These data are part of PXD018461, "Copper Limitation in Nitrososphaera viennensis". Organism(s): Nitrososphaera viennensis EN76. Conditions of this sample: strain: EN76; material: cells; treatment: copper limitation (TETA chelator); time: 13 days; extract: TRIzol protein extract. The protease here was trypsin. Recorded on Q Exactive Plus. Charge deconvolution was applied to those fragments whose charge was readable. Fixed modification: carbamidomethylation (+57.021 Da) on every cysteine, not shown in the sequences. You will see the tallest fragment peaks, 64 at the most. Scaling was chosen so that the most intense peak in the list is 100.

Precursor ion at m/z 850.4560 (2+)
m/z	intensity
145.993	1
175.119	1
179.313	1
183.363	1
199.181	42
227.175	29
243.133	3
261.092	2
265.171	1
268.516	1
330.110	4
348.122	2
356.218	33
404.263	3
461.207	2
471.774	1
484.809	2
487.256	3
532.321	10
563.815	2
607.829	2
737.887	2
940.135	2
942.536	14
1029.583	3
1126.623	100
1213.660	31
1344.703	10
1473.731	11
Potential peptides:
1. LIEMSPSPVVDQKTR (0.99)
PTMs: none; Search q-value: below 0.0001
Marked peaks: 175.119 -> y(1), 199.181 -> a(2), 227.175 -> b(2), 243.133 -> int(IE), 261.092 -> int(EM), 330.110 -> int(EMS-H2O), 348.122 -> int(EMS), 356.218 -> b(3), 404.263 -> y(3), 461.207 -> int(IEMS), 471.774 -> y(8)^2, 487.256 -> b(4), 532.321 -> y(4), 563.815 -> y(10)^2, 942.536 -> y(8), 1126.623 -> y(10), 1213.660 -> y(11), 1344.703 -> y(12), 1473.731 -> y(13)